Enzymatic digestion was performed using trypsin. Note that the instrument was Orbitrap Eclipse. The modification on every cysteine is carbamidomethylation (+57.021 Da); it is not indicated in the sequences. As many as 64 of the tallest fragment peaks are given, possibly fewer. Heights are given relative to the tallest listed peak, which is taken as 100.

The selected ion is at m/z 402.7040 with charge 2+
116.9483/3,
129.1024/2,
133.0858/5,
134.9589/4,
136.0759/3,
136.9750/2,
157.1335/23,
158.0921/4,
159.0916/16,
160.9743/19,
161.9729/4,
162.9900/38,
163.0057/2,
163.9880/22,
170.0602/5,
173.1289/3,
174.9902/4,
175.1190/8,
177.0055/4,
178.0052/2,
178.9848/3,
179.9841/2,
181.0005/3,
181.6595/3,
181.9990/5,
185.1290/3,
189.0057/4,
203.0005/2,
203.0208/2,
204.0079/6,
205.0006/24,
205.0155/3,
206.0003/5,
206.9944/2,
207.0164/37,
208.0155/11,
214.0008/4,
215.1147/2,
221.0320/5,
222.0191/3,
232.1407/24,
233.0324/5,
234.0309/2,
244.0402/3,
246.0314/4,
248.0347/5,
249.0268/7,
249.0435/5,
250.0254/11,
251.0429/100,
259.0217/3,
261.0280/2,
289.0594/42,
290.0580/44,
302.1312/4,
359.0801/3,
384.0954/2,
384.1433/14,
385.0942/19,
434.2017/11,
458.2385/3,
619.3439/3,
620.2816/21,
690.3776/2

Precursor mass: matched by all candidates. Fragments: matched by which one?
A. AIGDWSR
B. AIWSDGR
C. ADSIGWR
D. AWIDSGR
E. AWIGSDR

It's B: AIWSDGR.

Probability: 95%
Fragment assignments: a2 at 157.1335 | y1-NH3 at 158.0921 | immonium W at 159.0916 | y1 at 175.1190 | b2 at 185.1290 | y2-NH3 at 215.1147 | y2 at 232.1407 | y5-NH3++ at 302.1312 | y4 at 434.2017 | b4 at 458.2385 | y5 at 620.2816